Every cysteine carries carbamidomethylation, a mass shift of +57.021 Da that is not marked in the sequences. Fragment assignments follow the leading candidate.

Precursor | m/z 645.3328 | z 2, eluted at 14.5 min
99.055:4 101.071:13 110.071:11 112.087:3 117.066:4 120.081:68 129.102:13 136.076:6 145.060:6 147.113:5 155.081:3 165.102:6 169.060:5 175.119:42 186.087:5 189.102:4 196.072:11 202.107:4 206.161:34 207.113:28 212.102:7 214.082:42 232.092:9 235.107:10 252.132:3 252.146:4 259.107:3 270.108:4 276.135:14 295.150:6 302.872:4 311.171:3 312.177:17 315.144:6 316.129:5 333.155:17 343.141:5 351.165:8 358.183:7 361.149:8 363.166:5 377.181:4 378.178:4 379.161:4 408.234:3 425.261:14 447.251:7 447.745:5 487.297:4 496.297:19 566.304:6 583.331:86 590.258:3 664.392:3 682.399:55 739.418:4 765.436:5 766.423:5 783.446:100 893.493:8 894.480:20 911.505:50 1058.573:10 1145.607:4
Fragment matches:
  101.071 imm. Q
  110.071 imm. H
  112.087 imm. R-NH3
  117.066 a2
  120.081 imm. F
  145.060 b2
  175.119 y1
  207.113 internal SF-CO
  214.082 b3-H2O
  232.092 b3
  235.107 internal SF
  276.135 internal FQ
  295.150 y2-NH3
  312.177 y2
  351.165 a4
  361.149 b4-H2O
  363.166 internal SFQ
  377.181 internal FQT
  379.161 b4
  408.234 y3-NH3
  425.261 y3
  447.251 y8-H2O++
  447.745 y8-NH3++
  496.297 y4
  566.304 y5-NH3
  583.331 y5
  590.258 b6-H2O
  664.392 y6-H2O
  682.399 y6
  765.436 y7-H2O
  766.423 y7-NH3
  783.446 y7
  893.493 y8-H2O
  894.480 y8-NH3
  911.505 y8
  1058.573 y9
  1145.607 y10
Hits:
  GSSFQTVSALHR: 99%
Formula: C55H88N18O18
Cleavages seen: 10 of 11
Residues whose order the peaks leave open: G1-S2

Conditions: Material from Mus musculus was analysed. The sample: genotype: wild type; treatment: IgG control pull-down. Proteolytic enzyme: trypsin. The peptide ions were fragmented by HCD; the mass spectrometer was Q Exactive.